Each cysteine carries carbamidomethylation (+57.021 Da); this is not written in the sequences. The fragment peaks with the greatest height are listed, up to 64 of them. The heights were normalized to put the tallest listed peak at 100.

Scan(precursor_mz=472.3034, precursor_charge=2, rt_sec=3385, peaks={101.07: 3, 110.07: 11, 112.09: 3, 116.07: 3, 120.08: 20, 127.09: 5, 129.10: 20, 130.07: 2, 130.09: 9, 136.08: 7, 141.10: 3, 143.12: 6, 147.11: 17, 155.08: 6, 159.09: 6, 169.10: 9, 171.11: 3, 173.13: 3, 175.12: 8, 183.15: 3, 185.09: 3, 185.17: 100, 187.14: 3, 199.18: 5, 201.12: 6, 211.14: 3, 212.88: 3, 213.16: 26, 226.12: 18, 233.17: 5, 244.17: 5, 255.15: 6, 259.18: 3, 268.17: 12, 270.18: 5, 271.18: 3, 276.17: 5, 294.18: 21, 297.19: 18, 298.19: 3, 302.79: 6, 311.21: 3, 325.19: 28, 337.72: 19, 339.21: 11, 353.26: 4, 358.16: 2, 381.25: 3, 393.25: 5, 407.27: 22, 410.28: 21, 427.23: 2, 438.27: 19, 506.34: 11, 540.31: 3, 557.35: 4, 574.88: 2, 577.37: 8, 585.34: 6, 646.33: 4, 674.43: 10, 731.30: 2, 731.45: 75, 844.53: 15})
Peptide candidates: {"VLGPAVIFK": 0.99}
Error: +2.1 ppm
Share of listed intensity explained: 77%
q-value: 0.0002
Precursor neutral mass: 942.592 Da
Stretches of unproven order: none
Explained peaks: 147.11 y1; 294.18 y2; 407.27 y3; 506.34 y4; 577.37 y5; 674.43 y6; 337.72 y6++; 731.45 y7; 844.53 y8; 213.16 b2; 270.18 b3; 438.27 b5; 129.10 y1-H2O; 130.09 y1-NH3; 276.17 y2-H2O; 185.17 a2; 410.28 a5; 127.09 int. GP-CO; 141.10 int. PA-CO; 143.12 int. LG-CO; 155.08 int. GP; 169.10 int. PA; 171.11 int. LG; 226.12 int. GPA; 268.17 int. LGP; 325.19 int. GPAV; 339.21 int. LGPA; 381.25 int. PAVI; 120.08 F immonium

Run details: Organisms in this study: Mus musculus and Rattus norvegicus. Peptides were generated by digestion with trypsin. Peptides were fragmented with HCD.